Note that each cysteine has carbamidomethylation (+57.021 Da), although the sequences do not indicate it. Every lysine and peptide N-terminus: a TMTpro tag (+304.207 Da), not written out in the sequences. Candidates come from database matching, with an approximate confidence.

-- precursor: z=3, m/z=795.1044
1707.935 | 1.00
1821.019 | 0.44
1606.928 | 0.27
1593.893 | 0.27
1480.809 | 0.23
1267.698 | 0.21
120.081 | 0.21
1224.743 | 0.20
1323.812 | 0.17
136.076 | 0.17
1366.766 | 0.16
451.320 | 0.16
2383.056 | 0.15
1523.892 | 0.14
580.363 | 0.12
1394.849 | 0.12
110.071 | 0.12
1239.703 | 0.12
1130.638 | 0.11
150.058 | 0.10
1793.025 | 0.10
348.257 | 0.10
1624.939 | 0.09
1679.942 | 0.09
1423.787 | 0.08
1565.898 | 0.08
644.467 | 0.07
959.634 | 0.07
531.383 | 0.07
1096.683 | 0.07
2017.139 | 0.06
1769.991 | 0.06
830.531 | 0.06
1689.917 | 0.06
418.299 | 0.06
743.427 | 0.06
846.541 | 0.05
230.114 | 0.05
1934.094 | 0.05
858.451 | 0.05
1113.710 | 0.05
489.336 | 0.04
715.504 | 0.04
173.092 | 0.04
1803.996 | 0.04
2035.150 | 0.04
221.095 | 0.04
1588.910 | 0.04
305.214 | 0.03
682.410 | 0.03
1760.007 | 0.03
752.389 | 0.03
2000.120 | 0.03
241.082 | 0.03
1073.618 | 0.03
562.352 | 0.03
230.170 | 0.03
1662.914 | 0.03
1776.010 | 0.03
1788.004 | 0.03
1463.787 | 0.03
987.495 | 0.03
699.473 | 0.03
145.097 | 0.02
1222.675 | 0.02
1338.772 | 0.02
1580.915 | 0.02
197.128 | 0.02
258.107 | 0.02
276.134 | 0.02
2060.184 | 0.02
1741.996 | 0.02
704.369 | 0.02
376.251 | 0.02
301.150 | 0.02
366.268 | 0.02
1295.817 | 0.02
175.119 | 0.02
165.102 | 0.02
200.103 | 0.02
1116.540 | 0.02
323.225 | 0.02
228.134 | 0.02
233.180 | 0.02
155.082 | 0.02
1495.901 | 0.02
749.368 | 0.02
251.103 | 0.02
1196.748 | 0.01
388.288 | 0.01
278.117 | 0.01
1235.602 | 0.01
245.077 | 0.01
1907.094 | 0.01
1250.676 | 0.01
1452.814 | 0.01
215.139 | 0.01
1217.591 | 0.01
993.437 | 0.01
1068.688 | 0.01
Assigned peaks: [(110.071, "imm H"), (145.097, "internal TA-CO"), (150.058, "y1"), (155.082, "internal TA-H2O"), (173.092, "internal TA"), (197.128, "internal LT-H2O"), (200.103, "internal AGA"), (215.139, "internal LT"), (221.095, "y2"), (228.134, "internal IN"), (230.114, "internal TAG"), (245.077, "internal DE"), (278.117, "y3"), (301.150, "internal TAGA"), (305.214, "intact tag"), (418.299, "b1"), (531.383, "b2"), (644.467, "b3"), (715.504, "b4"), (830.531, "b5"), (1073.618, "b7"), (1130.638, "b8"), (1239.703, "a9"), (1250.676, "b9-NH3"), (1267.698, "b9"), (1338.772, "a10"), (1366.766, "b10"), (1423.787, "b11"), (1452.814, "a12"), (1463.787, "b12-NH3"), (1480.809, "b12"), (1565.898, "a13"), (1593.893, "b13"), (1679.942, "a14"), (1689.917, "b14-H2O"), (1707.935, "b14"), (1793.025, "a15"), (1803.996, "b15-NH3"), (1821.019, "b15"), (1934.094, "b16"), (2017.139, "b17-H2O"), (2035.150, "b17")]
Candidates, best first:
1) LLLADENGHVGGINLLTAGAM (confidence 0.99)
Modified residues: only the fixed ones
Chemical formula: C98[13C]7H176N26[15N]2O32S
Precursor mass error: +0.5 ppm
Bond coverage: 19 of 20
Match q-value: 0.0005
Species: Rattus norvegicus
Precursor neutral mass: 2382.291 Da
Stretches of unproven order: E6-N7

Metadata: The sample was obtained from Rattus norvegicus. Sample conditions: material: hippocampus; time: aged (70 weeks old at start); tmt mix: ethanol gavage and water gavage rats; fraction: 10. Protein cleavage by trypsin. Measured on Q Exactive HF.